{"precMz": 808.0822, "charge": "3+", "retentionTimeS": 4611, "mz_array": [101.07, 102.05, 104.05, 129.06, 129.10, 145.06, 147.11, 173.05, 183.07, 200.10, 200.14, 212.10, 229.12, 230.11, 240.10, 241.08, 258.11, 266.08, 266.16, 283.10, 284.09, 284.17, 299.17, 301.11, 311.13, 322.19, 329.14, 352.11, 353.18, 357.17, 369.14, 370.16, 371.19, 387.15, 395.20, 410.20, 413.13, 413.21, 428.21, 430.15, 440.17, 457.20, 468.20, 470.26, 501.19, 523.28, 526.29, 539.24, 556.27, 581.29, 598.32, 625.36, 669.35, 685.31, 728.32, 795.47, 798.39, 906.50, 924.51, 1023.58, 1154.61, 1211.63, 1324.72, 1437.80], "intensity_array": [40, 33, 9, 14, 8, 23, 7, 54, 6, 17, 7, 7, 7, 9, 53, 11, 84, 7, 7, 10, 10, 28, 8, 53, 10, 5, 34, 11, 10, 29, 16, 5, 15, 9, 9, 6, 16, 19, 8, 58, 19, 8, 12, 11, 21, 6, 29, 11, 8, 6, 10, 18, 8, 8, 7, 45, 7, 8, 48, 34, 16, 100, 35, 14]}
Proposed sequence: [+43.0058]-EQEAQVEQLLGMVEGLVLEHK
Posterior probability: 99%
Modified residues: carbamylation on the N-terminus
Chemical formula: C104H172N28O36S
Error: +1.6 ppm
Backbone bonds with an ion: 17 of 20
Source protein: GTPase IMAP family member 1 (GIMAP1, Q8WWP7)
Location: 196-216
Species: Homo sapiens
Observed mass: 2421.225 Da
Order taken from the database: Q5-V6, E7-Q8, G15-L16
Peak labels: 101.07 -> imm. Q, 102.05 -> imm. E, 104.05 -> imm. M, 129.10 -> y1-18, 145.06 -> a1, 147.11 -> y1, 173.05 -> b1, 200.10 -> int(AQ), 229.12 -> int(VE), 230.11 -> int(QE-28), 240.10 -> int(QE-18), 258.11 -> int(QE), 266.16 -> y2-18, 283.10 -> b2-18, 284.09 -> b2-17, 284.17 -> y2, 299.17 -> int(AQV), 301.11 -> b2, 311.13 -> int(QEA-18), 329.14 -> int(QEA), 353.18 -> int(EQL-18), 357.17 -> int(QVE), 371.19 -> int(EQL), 395.20 -> y3-18, 413.13 -> b3-17, 413.21 -> y3, 428.21 -> int(EAQV), 430.15 -> b3, 457.20 -> int(QEAQ), 470.26 -> int(VEQL), 501.19 -> b4, 526.29 -> y4, 625.36 -> y5, 728.32 -> b6, 795.47 -> y7, 906.50 -> y8-18, 924.51 -> y8, 1023.58 -> y9, 1154.61 -> y10, 1211.63 -> y11, 1324.72 -> y12, 1437.80 -> y13

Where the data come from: The sample was taken from Homo sapiens. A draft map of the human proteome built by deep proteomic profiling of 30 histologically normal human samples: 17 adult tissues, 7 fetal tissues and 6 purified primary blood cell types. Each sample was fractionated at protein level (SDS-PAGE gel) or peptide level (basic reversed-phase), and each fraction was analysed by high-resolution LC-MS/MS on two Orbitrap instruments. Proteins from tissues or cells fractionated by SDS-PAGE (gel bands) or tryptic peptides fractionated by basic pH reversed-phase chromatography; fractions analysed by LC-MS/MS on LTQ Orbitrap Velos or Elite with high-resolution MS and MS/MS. Proteins were cut into peptides with trypsin. Fragmentation technique: HCD.